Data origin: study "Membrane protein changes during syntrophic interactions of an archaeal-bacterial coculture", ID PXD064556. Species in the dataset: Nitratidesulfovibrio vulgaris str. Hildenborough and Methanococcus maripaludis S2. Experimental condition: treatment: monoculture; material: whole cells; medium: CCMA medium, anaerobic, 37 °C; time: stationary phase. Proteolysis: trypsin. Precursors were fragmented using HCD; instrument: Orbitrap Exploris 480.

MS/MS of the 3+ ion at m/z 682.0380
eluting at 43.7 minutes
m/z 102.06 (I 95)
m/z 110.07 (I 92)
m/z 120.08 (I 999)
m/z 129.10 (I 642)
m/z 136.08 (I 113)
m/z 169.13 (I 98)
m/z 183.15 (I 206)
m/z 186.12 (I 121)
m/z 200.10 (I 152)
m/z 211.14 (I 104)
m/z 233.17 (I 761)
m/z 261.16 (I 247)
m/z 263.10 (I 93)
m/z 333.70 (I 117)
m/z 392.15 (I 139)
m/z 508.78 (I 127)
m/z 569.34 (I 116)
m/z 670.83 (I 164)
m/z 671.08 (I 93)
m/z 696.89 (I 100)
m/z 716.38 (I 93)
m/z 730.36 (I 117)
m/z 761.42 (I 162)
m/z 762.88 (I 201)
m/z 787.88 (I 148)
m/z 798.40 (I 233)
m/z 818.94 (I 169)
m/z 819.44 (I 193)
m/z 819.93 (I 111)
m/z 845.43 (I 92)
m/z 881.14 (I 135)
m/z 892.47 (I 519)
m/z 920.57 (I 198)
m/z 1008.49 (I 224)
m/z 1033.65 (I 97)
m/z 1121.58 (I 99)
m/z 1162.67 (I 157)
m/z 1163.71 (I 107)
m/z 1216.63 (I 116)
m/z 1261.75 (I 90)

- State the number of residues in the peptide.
  Number of residues: 17.

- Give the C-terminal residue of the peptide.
  Lysine, symbol K.

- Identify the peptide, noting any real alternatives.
  1) FLFDEMVELGIKFKAEK: confident, 99%

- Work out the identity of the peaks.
  920.57 = y8, 1033.65 = y9, 1162.67 = y10, 1261.75 = y11, 696.89 = y12^2, 761.42 = y13^2, 818.94 = y14^2, 892.47 = y15^2, 261.16 = b2, 129.10 = y1-H2O, 233.17 = a2, 263.10 = int. FD, 392.15 = int. FDE, 102.06 = imm E, 120.08 = imm F, 819.44 = y14^2 13C